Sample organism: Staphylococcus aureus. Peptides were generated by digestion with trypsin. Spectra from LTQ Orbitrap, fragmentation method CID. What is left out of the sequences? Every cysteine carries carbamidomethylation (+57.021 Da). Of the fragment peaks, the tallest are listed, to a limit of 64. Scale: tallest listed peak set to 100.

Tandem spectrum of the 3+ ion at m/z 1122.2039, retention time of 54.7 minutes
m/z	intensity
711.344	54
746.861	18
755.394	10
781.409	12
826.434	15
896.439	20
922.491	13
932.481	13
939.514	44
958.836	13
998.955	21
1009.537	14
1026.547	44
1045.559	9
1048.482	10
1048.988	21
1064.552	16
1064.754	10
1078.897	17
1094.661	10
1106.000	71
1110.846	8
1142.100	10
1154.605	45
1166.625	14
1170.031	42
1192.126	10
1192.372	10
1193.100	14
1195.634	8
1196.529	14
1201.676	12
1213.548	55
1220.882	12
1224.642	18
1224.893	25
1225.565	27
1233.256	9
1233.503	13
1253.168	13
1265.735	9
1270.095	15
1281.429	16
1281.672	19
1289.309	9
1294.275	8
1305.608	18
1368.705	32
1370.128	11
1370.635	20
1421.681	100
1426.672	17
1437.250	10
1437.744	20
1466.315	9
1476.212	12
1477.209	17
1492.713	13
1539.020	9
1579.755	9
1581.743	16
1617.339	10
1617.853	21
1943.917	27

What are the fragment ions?
| m/z | ion |
|---|---|
| 781.409 | y7 |
| 896.439 | y8 |
| 1225.565 | y11 |
| 1421.681 | y13 |
| 711.344 | y13++ |
| 1492.713 | y14 |
| 746.861 | y14++ |
| 1579.755 | y15 |
| 998.955 | y19++ |
| 1048.482 | y20++ |
| 1106.000 | y21++ |
| 1170.031 | y23++ |
| 1213.548 | y24++ |
| 1270.095 | y25++ |
| 1305.608 | y26++ |
| 1370.128 | y27++ |
| 1426.672 | y28++ |
| 1476.212 | y29++ |
| 755.394 | b7 |
| 826.434 | b8 |
| 939.514 | b9 |
| 1026.547 | b10 |
| 1154.605 | b12 |
| 1368.705 | b14 |
| 1943.917 | b20 |
| 922.491 | b9-NH3 |
| 1048.988 | y20++ 13C |
| 1370.635 | y27++ 13C |

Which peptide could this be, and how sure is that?
1. DNAIVLEAISGADVNDSTSAPVDDVDFTSEIGK 0.99

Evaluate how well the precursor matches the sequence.
Referenced to the computed m/z of 1122.2020, the error is +1.7 ppm.

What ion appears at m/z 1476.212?
m/z 1476.212: y29++, the last 29 residues (VLEAISGADVNDSTSAPVDDVDFTSEIGK), charge 2+.

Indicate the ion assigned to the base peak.
m/z 1421.681, ion y13, the last 13 residues (PVDDVDFTSEIGK), charge 1+.

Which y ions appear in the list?
y7, y8, y11, y13, y14, y15, y19, y20, y21, y23, y24, y25, y26, y27, y28 and y29.